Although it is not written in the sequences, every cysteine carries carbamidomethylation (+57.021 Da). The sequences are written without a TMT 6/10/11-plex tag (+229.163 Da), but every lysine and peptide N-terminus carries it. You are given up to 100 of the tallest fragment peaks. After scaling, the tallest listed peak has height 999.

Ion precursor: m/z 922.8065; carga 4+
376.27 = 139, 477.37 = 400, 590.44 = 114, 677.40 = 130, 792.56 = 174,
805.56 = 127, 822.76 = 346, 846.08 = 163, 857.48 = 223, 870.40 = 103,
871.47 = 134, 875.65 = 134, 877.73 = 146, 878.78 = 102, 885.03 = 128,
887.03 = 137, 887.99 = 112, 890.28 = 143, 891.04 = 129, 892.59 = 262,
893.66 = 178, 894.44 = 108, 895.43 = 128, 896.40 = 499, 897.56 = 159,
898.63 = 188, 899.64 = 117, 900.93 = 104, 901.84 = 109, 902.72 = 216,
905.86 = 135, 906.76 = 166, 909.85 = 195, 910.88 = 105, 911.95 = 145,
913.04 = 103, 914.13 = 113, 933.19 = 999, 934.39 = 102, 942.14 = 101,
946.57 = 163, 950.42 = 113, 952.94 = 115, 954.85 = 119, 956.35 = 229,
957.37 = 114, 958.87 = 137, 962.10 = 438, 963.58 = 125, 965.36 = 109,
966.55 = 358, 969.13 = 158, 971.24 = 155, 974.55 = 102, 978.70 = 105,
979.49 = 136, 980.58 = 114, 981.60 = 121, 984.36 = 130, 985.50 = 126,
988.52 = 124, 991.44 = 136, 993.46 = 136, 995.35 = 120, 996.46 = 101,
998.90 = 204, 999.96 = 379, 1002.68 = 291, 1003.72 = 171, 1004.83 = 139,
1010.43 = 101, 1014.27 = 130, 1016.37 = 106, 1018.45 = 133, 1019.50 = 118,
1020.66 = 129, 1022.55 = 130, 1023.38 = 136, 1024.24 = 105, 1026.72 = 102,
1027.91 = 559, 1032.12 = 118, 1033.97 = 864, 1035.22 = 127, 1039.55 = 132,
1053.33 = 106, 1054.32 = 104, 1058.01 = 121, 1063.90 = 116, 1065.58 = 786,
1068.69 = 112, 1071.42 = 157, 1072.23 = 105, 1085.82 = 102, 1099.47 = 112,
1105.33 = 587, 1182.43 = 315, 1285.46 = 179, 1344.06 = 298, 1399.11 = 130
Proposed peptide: LPPGPTPLPIIGNFLQIDVKNISQSLTK
ID confidence: 0.99
Elemental formula: C163[13C]12H290N37[15N]3O45; Calculated mass: 3687.1947 Da; Mass error: +0.6 ppm; Bonds covered: 12 of 27; Observed mass: 3687.197 Da
Peaks accounted for: 376.27 -> y1, 477.37 -> y2, 590.44 -> y3, 677.40 -> y4, 805.56 -> y5, 892.59 -> y6, 1023.38 -> y14++, 1182.43 -> y17++, 1344.06 -> y20++, 896.40 -> y20+++, 792.56 -> b6, 1002.68 -> b8, 822.76 -> b14++, 999.96 -> b17++, 1285.46 -> b20++, 1399.11 -> b22++, 966.55 -> y22+++ or y13++, 893.66 -> y6 isotope, 1003.72 -> b8 isotope

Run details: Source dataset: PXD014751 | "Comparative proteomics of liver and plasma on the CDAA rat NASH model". Material from Rattus norvegicus was analysed. The sample: strain: Han Wistar (RjHan:WI); time: 12 weeks on diet; diet: CDAA and CSAA animals mixed in one TMT plex. For digestion, trypsin was used. The peptide ions were fragmented by CID; the mass spectrometer was Orbitrap Fusion Lumos. MS2 resolution: low (0.5 m/z tolerance).